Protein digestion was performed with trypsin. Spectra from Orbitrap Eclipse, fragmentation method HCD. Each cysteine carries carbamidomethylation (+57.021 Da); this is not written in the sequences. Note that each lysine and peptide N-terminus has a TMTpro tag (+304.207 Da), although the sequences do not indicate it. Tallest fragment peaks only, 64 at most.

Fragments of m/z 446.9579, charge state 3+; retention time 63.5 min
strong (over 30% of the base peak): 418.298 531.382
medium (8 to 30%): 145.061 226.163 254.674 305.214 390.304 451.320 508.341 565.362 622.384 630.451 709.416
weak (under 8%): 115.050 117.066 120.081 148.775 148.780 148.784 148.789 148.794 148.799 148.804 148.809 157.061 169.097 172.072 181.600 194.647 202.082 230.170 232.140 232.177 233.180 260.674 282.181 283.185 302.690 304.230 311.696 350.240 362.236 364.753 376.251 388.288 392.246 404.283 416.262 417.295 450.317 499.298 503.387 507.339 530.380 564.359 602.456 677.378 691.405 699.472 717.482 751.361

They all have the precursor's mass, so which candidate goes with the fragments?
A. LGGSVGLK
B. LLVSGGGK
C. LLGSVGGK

LLVSGGGK, listed as B.

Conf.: high, 99%
Identified fragments:
m/z 451.320: y1
m/z 226.163: y1++
m/z 508.341: y2
m/z 254.674: y2++
m/z 565.362: y3
m/z 283.185: y3++
m/z 622.384: y4
m/z 311.696: y4++
m/z 709.416: y5
m/z 418.298: b1
m/z 531.382: b2
m/z 630.451: b3
m/z 717.482: b4
m/z 691.405: y5-H2O
m/z 699.472: b4-H2O
m/z 390.304: a1
m/z 503.387: a2
m/z 602.456: a3
m/z 115.050: int GG
m/z 117.066: int SG-CO
m/z 145.061: int SG
m/z 172.072: int GGG
m/z 202.082: int SGG
m/z 305.214: tag ion